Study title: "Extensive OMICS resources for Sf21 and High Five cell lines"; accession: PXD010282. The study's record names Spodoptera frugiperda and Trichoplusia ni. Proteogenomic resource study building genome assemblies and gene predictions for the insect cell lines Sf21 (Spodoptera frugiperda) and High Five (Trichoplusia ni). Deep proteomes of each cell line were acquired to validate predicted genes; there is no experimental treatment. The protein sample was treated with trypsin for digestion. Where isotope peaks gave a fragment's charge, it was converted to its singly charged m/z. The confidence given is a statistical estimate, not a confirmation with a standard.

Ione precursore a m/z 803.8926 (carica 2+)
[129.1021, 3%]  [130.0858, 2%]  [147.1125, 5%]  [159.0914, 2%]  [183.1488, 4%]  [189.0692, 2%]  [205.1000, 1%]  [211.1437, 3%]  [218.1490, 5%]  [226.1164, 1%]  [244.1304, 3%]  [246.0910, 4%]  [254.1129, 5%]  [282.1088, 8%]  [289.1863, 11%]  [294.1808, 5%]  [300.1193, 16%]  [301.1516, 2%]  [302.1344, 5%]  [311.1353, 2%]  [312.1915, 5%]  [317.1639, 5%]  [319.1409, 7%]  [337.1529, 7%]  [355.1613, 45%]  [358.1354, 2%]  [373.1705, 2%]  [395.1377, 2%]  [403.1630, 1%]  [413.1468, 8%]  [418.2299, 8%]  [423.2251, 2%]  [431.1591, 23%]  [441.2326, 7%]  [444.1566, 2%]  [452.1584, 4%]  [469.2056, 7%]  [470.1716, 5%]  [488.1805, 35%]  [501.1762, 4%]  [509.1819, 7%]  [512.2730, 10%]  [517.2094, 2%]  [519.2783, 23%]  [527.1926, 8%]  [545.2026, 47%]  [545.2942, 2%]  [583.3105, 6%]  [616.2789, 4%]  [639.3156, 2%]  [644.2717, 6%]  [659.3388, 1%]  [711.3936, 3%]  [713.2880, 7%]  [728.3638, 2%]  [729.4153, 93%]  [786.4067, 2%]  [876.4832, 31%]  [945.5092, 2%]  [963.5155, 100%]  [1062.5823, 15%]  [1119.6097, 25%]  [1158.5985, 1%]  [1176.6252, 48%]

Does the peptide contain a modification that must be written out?
Yes. Mods: cyclisation to pyroglutamate on the N-terminus.

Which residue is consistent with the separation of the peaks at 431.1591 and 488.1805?
That is a gap of 57.0214, so it matches glycine (G) (residue mass 57.0215).

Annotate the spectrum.
| m/z | ion |
|---|---|
| 147.1125 | y1 |
| 218.1490 | y2 |
| 289.1863 | y3 |
| 418.2299 | y4 |
| 519.2783 | y5 |
| 729.4153 | y7 |
| 876.4832 | y8 |
| 963.5155 | y9 |
| 1062.5823 | y10 |
| 1119.6097 | y11 |
| 1176.6252 | y12 |
| 300.1193 | b3 |
| 431.1591 | b4 |
| 488.1805 | b5 |
| 545.2026 | b6 |
| 644.2717 | b7 |
| 129.1021 | y1-H2O |
| 130.0858 | y1-NH3 |
| 945.5092 | y9-H2O |
| 282.1088 | b3-H2O |
| 413.1468 | b4-H2O |
| 470.1716 | b5-H2O |
| 527.1926 | b6-H2O |
| 713.2880 | b8-H2O |
| 403.1630 | a4 |
| 517.2094 | a6 |
| 616.2789 | a7 |
| 183.1488 | int PI-CO |
| 189.0692 | int MG |
| 211.1437 | int PI |
| 226.1164 | int GVS-H2O |
| 244.1304 | int GVS |
| 246.0910 | int MGG |
| 294.1808 | int PIT-H2O |
| 301.1516 | int GGVS |
| 302.1344 | int TEA |
| 312.1915 | int PIT |
| 373.1705 | int TEAA |
| 441.2326 | int PITE |
| 512.2730 | int PITEA |
| 583.3105 | int PITEAA |

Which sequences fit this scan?
[Gln->pyro-Glu]-QSTMGGVSFPITEAAK [high, 99%]